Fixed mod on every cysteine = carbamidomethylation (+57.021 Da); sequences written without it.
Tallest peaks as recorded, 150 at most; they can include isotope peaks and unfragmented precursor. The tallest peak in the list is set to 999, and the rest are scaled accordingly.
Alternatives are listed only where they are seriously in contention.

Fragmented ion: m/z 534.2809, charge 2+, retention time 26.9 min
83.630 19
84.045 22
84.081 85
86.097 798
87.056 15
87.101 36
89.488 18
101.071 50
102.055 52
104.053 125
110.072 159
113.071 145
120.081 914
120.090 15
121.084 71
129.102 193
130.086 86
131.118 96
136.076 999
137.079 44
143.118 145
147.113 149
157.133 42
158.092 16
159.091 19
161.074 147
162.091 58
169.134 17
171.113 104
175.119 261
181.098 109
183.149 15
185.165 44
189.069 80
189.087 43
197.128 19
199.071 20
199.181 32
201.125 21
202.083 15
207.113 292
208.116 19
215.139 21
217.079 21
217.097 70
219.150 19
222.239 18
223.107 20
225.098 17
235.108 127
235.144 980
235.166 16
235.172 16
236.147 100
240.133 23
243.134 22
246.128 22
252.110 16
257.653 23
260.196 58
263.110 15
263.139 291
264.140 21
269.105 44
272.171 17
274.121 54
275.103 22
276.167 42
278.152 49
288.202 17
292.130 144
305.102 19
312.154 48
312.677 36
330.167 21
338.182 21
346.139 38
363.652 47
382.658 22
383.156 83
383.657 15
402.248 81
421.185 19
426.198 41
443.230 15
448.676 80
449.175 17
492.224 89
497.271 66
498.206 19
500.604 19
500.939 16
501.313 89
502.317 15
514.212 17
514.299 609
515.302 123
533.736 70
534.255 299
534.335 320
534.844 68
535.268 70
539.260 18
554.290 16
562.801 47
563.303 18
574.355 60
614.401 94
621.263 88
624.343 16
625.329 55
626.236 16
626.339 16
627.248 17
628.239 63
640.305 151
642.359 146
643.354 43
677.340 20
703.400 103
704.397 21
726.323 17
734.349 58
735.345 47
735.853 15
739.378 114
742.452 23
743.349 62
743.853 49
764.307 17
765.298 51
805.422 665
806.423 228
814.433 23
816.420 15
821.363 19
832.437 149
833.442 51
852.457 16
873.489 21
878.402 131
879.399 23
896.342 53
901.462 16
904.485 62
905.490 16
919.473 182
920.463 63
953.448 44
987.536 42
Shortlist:
#1 YVYQPLER | 0.98
Calculated monoisotopic mass: 1066.5447 Da; Matched intensity: 43%; Bonds covered: 5 of 7; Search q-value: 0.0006; Precursor neutral mass: 1066.547 Da
Peak assignments:
175.119 → y1
514.299 → y4
257.653 → y4²⁺
642.359 → y5
805.422 → y6
904.485 → y7
263.139 → b2
426.198 → b3
158.092 → y1-NH3
497.271 → y4-NH3
624.343 → y5-H2O
625.329 → y5-NH3
312.677 → y5-H2O²⁺
235.144 → a2
215.139 → internal LE-CO
243.134 → internal LE
292.130 → internal YQ
84.045 → immonium E-H2O
86.097 → immonium L/I
101.071 → immonium Q
102.055 → immonium E
136.076 → immonium Y
87.101 → immonium L/I iso1
137.079 → immonium Y iso1
236.147 → a2 iso1
264.140 → b2 iso1
515.302 → y4 iso1
806.423 → y6 iso1
905.490 → y7 iso1

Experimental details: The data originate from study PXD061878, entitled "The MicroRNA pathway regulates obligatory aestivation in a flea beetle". Sample species: Psylliodes chrysocephalus. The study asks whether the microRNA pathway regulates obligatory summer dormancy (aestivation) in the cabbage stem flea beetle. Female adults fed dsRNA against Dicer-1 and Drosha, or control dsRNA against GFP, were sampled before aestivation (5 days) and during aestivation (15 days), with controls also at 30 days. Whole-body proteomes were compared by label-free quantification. The sample: material: whole body, adult females (pool of 4). The peptides come from proteins digested with trypsin. Peptides were fragmented with HCD and the spectra were recorded on Q Exactive.